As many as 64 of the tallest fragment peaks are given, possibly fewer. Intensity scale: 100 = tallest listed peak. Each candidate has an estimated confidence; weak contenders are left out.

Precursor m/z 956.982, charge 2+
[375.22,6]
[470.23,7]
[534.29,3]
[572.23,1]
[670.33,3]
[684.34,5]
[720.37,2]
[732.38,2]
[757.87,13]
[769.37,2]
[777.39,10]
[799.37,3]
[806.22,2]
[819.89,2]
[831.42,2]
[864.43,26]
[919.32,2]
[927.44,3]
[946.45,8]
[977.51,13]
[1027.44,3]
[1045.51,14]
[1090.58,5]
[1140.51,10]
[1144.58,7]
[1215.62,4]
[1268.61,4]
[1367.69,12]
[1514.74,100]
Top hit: GIDLPSDAVVDDNNIKVE, probability 90%
PTMs: none | Chemical formula: C81H133N21O32 | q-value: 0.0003 | Organism: Arabidopsis thaliana | Precursor neutral mass: 1911.949 Da | Order not fixed by the main ion series: G1-L4, P5-D7, D12-I15, K16-E18
Peak annotations: y3 (375.22), y14++ (757.87), b8 (769.37), y7 (831.42), y8 (946.45), y9 (1045.51), y10 (1144.58), y11 (1215.62), y14 (1514.74)

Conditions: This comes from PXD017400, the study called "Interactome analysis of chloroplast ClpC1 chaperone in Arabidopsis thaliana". organism=Arabidopsis thaliana. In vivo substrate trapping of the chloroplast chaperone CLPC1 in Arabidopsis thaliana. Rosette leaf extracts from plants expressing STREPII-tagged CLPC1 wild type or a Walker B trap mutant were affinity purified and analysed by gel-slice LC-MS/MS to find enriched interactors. The sample: material: rosette leaf, StrepTactin affinity eluate. The proteins underwent trypsin digestion. MS used: Q Exactive.